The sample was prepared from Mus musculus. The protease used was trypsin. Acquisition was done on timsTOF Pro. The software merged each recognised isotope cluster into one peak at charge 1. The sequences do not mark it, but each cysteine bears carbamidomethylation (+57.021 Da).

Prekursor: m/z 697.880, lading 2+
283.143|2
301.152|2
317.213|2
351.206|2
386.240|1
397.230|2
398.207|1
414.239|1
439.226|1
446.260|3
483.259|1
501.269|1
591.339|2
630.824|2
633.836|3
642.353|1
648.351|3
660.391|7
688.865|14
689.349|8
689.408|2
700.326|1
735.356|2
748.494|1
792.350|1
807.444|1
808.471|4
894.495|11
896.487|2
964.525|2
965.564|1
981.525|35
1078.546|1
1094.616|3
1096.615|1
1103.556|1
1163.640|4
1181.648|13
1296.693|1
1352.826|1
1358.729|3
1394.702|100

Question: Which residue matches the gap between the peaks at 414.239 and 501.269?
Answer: The two peaks differ by 87.030; this matches serine (S), residue mass 87.032.

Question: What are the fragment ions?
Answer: 283.14 = b3-18; 301.15 = b3; 317.21 = y3; 386.24 = a4; 414.24 = b4; 446.26 = y4; 483.26 = b5-18; 501.27 = b5; 648.35 = y11^2; 660.39 = y5; 688.87 = prec-18^2; 735.36 = b7; 894.50 = y7; 981.53 = y8; 1078.55 = b9; 1094.62 = y9; 1163.64 = y10-18; 1181.65 = y10

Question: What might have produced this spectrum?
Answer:
- VNSLSSFK(hib)EAVK: probable

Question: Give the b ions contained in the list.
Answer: b3, b4, b5, b7 and b9.

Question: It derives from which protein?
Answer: Collagen alpha-2(VI) chain (Col6a2, Q02788), residues 696 to 707.

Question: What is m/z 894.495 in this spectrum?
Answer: Assignment for m/z 894.495: y7, i.e. the last 7 residues (SFKEAVK), charge 1+.